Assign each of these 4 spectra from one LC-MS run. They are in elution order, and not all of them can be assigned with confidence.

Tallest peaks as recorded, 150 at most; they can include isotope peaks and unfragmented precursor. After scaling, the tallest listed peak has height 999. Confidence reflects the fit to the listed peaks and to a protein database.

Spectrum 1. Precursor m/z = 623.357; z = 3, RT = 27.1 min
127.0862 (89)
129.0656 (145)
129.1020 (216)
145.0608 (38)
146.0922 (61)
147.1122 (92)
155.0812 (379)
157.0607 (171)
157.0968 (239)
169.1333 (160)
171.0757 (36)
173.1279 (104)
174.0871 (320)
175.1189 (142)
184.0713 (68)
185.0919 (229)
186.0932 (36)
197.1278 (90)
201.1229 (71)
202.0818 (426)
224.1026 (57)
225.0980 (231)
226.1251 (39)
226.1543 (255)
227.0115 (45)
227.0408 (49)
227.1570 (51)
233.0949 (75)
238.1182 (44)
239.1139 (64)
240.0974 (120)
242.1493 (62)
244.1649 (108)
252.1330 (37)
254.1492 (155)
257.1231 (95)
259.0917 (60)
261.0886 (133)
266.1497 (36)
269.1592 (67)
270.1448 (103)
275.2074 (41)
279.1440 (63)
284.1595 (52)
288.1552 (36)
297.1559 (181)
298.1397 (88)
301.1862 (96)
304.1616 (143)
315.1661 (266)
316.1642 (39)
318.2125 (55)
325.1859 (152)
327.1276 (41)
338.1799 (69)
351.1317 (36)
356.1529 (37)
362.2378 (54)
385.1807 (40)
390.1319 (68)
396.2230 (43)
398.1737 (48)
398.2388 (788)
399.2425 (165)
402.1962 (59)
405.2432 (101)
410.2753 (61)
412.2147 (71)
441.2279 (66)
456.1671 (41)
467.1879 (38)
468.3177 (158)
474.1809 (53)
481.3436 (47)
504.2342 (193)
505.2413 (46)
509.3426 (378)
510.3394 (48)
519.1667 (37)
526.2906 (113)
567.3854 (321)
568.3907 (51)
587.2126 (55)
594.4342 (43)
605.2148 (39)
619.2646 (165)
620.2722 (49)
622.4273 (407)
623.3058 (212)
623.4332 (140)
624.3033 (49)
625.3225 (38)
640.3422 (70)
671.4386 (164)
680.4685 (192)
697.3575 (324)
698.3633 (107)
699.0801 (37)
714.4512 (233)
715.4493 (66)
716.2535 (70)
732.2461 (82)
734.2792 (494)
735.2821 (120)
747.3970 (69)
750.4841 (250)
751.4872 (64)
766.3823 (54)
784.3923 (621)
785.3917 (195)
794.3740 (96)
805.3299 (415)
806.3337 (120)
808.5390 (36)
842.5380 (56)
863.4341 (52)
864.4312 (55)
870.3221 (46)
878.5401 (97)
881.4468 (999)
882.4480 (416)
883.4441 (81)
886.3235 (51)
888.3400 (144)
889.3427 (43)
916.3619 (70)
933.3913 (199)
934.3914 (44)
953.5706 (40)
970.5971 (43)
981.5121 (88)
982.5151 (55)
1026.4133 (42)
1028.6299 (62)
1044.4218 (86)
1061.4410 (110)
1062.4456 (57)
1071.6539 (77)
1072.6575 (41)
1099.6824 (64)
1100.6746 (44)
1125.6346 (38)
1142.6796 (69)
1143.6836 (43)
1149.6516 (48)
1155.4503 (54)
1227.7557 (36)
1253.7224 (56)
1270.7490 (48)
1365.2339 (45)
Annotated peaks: y1 (147.1122) | y2 (318.2125) | y3 (405.2432) | y6 (714.4512) | y7 (842.5380) | y8 (970.5971) | y9 (1071.6539) | y10 (1142.6796) | y11 (1270.7490) | b2 (202.0818) | b3 (315.1661) | b4 (402.1962) | y1-18 (129.1020) | y2-17 (301.1862) | y8-17 (953.5706) | y11-17 (1253.7224) | b2-18 (184.0713) | b3-18 (297.1559) | b3-17 (298.1397) | b9-17 (881.4468) | a2 (174.0871) | internal-SPV-18 (266.1497) | internal-SLS-18 (270.1448) | internal-SPV (284.1595) | internal-SLS (288.1552) | internal-PVQ (325.1859) | internal-PVQA (396.2230) | internal-SPVQ (412.2147) | y6 M+1 (715.4493) | b9-17 M+1 (882.4480) | b9-17 M+2 (883.4441) | y9 M+1 (1072.6575) | y10 M+1 (1143.6836)
Top candidate: NSLSPVQATQKPLVSK[Carbamyl]K (0.85)
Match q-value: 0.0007
Observed mass: 1867.049 Da

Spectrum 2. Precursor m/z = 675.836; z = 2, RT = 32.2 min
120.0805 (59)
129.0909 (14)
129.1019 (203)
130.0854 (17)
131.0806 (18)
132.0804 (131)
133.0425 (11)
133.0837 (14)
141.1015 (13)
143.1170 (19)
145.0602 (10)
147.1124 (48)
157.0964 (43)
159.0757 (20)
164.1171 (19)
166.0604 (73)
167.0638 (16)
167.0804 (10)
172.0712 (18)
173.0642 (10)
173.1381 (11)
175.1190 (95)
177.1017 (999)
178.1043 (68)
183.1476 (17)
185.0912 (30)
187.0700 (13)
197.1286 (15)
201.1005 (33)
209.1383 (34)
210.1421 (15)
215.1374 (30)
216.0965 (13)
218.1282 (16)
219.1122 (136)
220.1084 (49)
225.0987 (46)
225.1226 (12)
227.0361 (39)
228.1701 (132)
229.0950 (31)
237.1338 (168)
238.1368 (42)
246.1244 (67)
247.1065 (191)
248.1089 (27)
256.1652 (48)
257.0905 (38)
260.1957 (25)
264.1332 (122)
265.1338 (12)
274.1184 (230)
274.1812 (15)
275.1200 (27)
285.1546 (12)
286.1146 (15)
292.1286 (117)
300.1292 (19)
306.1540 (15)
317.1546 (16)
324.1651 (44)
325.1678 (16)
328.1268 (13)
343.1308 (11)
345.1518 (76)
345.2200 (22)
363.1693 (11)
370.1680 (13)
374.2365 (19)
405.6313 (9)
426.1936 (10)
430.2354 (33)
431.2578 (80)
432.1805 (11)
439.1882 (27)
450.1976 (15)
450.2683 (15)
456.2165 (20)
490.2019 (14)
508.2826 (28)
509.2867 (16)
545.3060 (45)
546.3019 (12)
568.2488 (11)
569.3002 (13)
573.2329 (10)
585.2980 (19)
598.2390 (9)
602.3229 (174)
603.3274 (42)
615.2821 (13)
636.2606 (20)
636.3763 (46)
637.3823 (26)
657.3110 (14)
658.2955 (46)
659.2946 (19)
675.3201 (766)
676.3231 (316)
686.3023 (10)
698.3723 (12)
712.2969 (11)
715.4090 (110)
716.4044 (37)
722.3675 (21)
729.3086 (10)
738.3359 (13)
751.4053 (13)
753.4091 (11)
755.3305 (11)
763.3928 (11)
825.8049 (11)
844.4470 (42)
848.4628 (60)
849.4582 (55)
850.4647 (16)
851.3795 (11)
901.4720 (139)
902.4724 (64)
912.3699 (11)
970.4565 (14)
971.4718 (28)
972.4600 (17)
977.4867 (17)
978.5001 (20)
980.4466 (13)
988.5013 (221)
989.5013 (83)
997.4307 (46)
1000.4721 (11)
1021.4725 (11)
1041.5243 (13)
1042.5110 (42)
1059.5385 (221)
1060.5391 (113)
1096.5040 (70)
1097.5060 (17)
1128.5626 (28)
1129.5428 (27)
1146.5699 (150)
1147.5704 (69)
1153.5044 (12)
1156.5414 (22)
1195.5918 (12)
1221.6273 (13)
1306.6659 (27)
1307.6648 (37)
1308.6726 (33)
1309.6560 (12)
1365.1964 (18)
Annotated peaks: y1 (147.1124) | y2 (260.1957) | y3 (374.2365) | y4 (431.2578) | y5 (545.3060) | y6 (602.3229) | y7 (715.4090) | y8 (844.4470) | y9 (901.4720) | y10 (988.5013) | y11 (1059.5385) | y12 (1146.5699) | b2 (292.1286) | b3 (363.1693) | b4 (450.1976) | b6 (636.2606) | y1-18 (129.1019) | y1-17 (130.0854) | y6-17 (585.2980) | y7-17 (698.3723) | y10-17 (971.4718) | y11-18 (1041.5243) | y11-17 (1042.5110) | y12-18 (1128.5626) | y12-17 (1129.5428) | b2-18 (274.1184) | b3-18 (345.1518) | b4-18 (432.1805) | a1 (177.1017) | a2 (264.1332) | internal-SA-28 (131.0806) | internal-SG (145.0602) | internal-SA (159.0757) | internal-GN (172.0712) | internal-GE (187.0700) | internal-ASG (216.0965) | internal-LGN (285.1546) | internal-NGN (286.1146) | immonium F (120.0805) | a1 M+1 (178.1043) | a2 M+1 (265.1338) | b2-18 M+1 (275.1200) | y6 M+1 (603.3274) | y9 M+1 (902.4724) | y10 M+1 (989.5013) | y11 M+1 (1060.5391) | y12 M+1 (1147.5704)
Top candidate: [Carbamidomethyl]-FSASGELGNGNIK (0.80)
Observed mass: 1349.657 Da

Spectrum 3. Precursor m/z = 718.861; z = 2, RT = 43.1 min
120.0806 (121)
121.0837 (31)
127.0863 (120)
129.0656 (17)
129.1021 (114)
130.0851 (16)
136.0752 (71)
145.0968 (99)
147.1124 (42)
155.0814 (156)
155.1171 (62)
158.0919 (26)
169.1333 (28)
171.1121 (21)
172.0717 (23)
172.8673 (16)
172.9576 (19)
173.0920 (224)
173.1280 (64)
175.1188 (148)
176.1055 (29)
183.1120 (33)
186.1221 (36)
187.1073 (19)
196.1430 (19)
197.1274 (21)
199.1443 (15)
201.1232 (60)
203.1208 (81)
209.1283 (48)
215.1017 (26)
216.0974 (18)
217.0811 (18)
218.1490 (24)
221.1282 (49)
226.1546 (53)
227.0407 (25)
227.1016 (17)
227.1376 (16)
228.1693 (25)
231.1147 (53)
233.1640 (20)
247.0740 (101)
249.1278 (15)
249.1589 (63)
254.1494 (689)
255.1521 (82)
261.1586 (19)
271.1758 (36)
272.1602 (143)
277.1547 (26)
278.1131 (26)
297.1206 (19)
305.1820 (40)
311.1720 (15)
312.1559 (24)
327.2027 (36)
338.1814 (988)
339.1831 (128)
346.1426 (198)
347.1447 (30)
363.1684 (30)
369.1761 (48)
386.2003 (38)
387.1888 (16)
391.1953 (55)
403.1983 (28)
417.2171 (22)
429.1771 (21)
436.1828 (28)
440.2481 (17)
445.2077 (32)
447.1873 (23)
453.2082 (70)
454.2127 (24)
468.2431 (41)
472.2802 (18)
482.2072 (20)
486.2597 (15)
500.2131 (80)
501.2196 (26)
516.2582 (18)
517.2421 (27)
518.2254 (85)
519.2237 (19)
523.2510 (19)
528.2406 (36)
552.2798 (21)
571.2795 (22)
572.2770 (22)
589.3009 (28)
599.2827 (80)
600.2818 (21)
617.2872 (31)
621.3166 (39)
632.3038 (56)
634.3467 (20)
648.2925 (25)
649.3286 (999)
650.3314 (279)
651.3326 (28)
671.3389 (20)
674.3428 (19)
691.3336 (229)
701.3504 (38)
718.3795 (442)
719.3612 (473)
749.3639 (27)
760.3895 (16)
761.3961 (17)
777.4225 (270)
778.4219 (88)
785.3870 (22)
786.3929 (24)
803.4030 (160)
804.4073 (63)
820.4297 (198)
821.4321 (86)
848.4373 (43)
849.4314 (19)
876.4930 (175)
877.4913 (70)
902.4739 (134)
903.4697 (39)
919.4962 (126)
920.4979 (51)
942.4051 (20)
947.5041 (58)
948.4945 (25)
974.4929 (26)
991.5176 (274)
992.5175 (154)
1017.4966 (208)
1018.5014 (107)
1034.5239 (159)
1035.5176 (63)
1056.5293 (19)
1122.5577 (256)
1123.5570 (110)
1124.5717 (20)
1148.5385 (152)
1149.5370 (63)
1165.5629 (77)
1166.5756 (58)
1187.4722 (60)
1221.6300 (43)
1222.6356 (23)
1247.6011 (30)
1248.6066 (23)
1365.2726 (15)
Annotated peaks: y1 (175.1188) | y2 (338.1814) | y3 (453.2082) | y4 (552.2798) | y5 (649.3286) | y6 (820.4297) | y7 (919.4962) | y8 (1034.5239) | y9 (1165.5629) | b2 (173.0920) | b3 (272.1602) | b4 (403.1983) | b5 (518.2254) | y1-17 (158.0919) | y3-17 (436.1828) | y5-17 (632.3038) | y6-17 (803.4030) | y7-17 (902.4739) | y8-17 (1017.4966) | y9-17 (1148.5385) | y10-17 (1247.6011) | y11-18^2 (674.3428) | b2-18 (155.0814) | b3-18 (254.1494) | b5-18 (500.2131) | b6-18 (599.2827) | a2 (145.0968) | internal-PV-28 (169.1333) | internal-TV-28 (173.1280) | internal-TV-18 (183.1120) | internal-DV-28 (187.1073) | internal-PV (197.1274) | internal-TV (201.1232) | internal-VM-28 (203.1208) | internal-DV (215.1017) | internal-VM (231.1147) | internal-MD (247.0740) | internal-VK[Carbamyl] (271.1758) | internal-PVD (312.1559) | internal-VMD (346.1426) | internal-DVK[Carbamyl] (386.2003) | internal-VMDV (445.2077) | internal-TVMD (447.1873) | internal-MDVK[Carbamyl] (517.2421) | immonium Y (136.0752) | b3-18 M+1 (255.1521) | y2 M+1 (339.1831) | internal-VMD M+1 (347.1447) | y3 M+1 (454.2127) | b5-18 M+1 (501.2196) | b5 M+1 (519.2237) | b6-18 M+1 (600.2818) | y5 M+1 (650.3314) | y5 M+2 (651.3326) | y6-17 M+1 (804.4073) | y6 M+1 (821.4321) | y7-17 M+1 (903.4697) | y7 M+1 (920.4979) | y8-17 M+1 (1018.5014) | y9-17 M+1 (1149.5370) | y9 M+1 (1166.5756) | y10-17 M+1 (1248.6066)
Top candidate: ATVMDVK[Carbamyl]PVDYR (0.90)
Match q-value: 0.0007
Observed mass: 1435.707 Da

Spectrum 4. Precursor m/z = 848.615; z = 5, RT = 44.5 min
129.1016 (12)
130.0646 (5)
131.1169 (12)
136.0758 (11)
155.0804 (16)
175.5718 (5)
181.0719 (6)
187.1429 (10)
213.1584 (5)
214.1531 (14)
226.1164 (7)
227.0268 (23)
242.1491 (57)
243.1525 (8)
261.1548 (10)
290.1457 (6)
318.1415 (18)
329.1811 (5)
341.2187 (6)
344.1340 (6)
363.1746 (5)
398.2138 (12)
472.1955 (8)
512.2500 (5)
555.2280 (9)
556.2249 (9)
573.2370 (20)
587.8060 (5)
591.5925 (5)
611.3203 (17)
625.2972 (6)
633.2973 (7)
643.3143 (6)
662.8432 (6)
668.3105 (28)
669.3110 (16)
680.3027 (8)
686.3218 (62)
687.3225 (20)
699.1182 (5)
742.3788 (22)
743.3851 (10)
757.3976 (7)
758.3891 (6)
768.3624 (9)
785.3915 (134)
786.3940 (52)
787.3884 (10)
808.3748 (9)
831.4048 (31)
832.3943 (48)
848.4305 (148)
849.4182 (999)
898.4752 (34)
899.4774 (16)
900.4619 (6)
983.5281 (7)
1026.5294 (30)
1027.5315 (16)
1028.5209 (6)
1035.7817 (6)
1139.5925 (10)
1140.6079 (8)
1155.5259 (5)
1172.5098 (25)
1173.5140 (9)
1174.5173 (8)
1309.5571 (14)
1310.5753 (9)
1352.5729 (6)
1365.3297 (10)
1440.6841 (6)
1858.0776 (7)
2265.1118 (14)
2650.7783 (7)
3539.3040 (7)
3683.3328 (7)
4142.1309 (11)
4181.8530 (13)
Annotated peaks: y2 (261.1548) | y3 (398.2138) | y4 (512.2500) | y5 (611.3203) | y10 (1172.5098) | y11 (1309.5571) | b1 (181.0719) | b2 (344.1340) | b3 (472.1955) | b4 (573.2370) | b5 (686.3218) | b6 (785.3915) | b7 (898.4752) | b8 (1026.5294) | y1-18 (129.1016) | b4-18 (555.2280) | b5-18 (668.3105) | b6-17 (768.3624) | a6 (757.3976) | internal-PG (155.0804) | internal-LV (213.1584) | internal-IQ-28 (214.1531) | internal-PQ (226.1164) | internal-IQ (242.1491) | internal-PGY (318.1415) | internal-QTV (329.1811) | internal-VIQ (341.2187) | internal-PQH (363.1746) | immonium Y (136.0758) | internal-IQ M+1 (243.1525) | b5-18 M+1 (669.3110) | b5 M+1 (687.3225) | b6 M+1 (786.3940) | b7 M+1 (899.4774) | b8 M+1 (1027.5315) | y10 M+1 (1173.5140) | y10 M+2 (1174.5173)
Top candidate: [Carbamyl]-HYQTLVIQLPGYPQHQTVTTTEITHHGTC[Carbamidomethyl]QDVNHNK (0.40)
Observed mass: 4238.039 Da

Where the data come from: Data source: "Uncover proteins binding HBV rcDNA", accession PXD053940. Sample organism: Homo sapiens. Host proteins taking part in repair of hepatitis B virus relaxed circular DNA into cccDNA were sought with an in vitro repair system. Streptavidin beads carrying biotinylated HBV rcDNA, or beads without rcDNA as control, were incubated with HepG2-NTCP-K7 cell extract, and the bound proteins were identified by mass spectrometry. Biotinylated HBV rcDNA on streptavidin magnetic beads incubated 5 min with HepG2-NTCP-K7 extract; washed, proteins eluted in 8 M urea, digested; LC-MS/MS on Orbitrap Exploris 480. Sample conditions: strain: HepG2-NTCP-K7; material: cell extract; time: 5 min; extract: streptavidin bead pull-down, urea elution. The sample was digested using trypsin. Fragmentation by HCD; spectra measured on Orbitrap Exploris 480.